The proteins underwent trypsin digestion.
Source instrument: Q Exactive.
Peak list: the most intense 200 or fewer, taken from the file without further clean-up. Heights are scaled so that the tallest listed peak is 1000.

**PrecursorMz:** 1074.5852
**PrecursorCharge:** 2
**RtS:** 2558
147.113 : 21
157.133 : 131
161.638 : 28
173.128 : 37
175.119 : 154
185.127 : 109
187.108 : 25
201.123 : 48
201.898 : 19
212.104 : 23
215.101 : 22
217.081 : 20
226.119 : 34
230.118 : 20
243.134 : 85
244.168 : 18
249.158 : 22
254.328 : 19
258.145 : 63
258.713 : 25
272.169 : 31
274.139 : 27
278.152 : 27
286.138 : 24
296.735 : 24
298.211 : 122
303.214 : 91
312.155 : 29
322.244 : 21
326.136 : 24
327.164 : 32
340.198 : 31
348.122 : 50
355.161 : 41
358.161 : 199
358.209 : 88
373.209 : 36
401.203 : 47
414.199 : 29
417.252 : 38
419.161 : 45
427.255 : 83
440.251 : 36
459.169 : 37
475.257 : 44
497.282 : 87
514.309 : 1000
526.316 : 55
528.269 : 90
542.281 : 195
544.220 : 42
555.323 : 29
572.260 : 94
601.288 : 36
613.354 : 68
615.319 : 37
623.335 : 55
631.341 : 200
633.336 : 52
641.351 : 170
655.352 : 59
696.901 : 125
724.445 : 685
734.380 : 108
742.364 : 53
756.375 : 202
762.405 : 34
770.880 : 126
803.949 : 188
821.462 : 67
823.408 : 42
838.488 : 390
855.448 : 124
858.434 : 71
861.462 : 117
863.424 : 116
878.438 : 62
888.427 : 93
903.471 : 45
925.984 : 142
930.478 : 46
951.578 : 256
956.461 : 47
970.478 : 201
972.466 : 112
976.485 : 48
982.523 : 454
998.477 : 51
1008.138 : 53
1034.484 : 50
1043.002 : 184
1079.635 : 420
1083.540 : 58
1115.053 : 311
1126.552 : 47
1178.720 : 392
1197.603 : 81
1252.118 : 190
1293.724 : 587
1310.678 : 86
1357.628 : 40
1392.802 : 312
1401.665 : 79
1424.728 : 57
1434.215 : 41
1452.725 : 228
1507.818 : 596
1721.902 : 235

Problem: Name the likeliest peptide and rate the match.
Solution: AILEDVDVDVQLNPIPNKR
Est. probability: 99%

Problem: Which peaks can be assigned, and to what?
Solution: 157.133: a2 | 175.119: y1 | 185.127: b2 | 187.108: int(DV-CO) | 212.104: int(NP) | 215.101: int(DV) | 243.134: int(LE) | 298.211: b3 | 303.214: y2 | 340.198: int(PNK) | 358.161: int(LED) | 417.252: y3 | 427.255: b4 | 459.169: int(EDVD) | 497.282: y4-NH3 | 514.309: y4 | 542.281: b5 | 613.354: a6 | 623.335: b6-H2O | 641.351: b6 | 696.901: y12²⁺ | 724.445: y6 | 756.375: b7 | 803.949: y14²⁺ | 821.462: y7-NH3 | 838.488: y7 | 855.448: b8 | 861.462: y15²⁺ | 925.984: y16²⁺ | 951.578: y8 | 970.478: b9 | 982.523: y17²⁺ | 1079.635: y9 | 1197.603: b11 | 1293.724: y11 | 1310.678: b12 | 1392.802: y12 | 1424.728: b13 | 1507.818: y13 | 1721.902: y15

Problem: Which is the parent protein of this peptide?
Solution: Centromere protein C (CENPC, Q66LG9), residues 70 to 88 (other genes whose proteins hold it: 3).